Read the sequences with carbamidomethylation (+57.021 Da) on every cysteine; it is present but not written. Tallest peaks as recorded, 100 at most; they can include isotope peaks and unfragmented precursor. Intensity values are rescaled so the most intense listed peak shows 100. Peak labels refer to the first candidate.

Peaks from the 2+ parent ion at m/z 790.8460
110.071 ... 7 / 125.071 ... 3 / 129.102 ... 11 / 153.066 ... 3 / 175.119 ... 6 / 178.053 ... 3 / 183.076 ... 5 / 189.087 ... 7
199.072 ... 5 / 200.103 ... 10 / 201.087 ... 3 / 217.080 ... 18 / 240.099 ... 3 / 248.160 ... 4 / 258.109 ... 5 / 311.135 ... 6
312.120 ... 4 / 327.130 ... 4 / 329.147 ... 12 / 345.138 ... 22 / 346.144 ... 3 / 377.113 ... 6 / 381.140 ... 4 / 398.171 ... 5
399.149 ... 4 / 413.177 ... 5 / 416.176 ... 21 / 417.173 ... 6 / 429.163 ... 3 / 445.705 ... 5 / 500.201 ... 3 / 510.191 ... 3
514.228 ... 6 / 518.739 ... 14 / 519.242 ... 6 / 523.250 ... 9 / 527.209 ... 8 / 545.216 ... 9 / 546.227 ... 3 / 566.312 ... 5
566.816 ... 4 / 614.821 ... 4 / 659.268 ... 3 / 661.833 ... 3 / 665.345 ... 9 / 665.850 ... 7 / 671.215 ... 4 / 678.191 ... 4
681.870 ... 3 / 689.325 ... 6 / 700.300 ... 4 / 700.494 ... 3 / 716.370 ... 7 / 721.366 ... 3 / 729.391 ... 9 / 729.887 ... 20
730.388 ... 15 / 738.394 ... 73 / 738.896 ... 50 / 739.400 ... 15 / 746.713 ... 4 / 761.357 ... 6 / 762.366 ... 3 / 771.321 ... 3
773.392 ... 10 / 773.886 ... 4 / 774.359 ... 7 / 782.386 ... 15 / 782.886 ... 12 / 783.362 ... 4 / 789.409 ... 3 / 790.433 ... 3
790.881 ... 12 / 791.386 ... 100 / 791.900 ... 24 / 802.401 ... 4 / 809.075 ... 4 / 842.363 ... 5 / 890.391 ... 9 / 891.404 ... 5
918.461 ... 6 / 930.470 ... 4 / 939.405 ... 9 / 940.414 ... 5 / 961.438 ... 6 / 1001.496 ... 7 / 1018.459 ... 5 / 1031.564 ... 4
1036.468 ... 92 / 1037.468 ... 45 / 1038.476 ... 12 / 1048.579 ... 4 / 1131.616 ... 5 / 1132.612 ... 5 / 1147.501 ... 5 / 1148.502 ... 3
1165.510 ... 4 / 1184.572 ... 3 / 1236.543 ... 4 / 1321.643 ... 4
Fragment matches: y4 at 413.177 | y5 at 514.228 | y7 at 700.300 | y8 at 771.321 | y9 at 842.363 | y10 at 939.405 | y11 at 1036.468 | y11++ at 518.739 | y12 at 1165.510 | y13 at 1236.543 | b2 at 217.080 | b3 at 345.138 | b4 at 416.176 | b5 at 545.216 | y3-H2O at 258.109 | y11-H2O at 1018.459 | y12-H2O at 1147.501 | b2-H2O at 199.072 | b3-H2O at 327.130 | b4-H2O at 398.171 | b4-NH3 at 399.149 | b5-H2O at 527.209 | a2 at 189.087 | int. EQA-H2O at 311.135 | int. EQA at 329.147 | int. PPAAAD at 523.250 | immonium H at 110.071 | b3 isotope at 346.144 | y11++ isotope at 519.242 | y10 isotope at 940.414 | y11 isotope at 1037.468 | y11 2nd isotope at 1038.476 | y12-H2O isotope at 1148.502
Likeliest peptide: SEQAEPPAAADTHEAG
Probability: 99%
Close rivals: none close
Mods: none | Formula: C64H97N19O28 | Theoretical neutral mass: 1579.6750 Da | Mass error: +1.5 ppm | Cleavages seen: 10 of 15 | Measured neutral mass: 1579.677 Da | Specificity: one end was not made by the enzyme

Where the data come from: Sample: Mus musculus. Sample conditions: strain: C57BL/6; material: jejunum enterocytes. Protease: trypsin. The spectra were recorded with HCD fragmentation.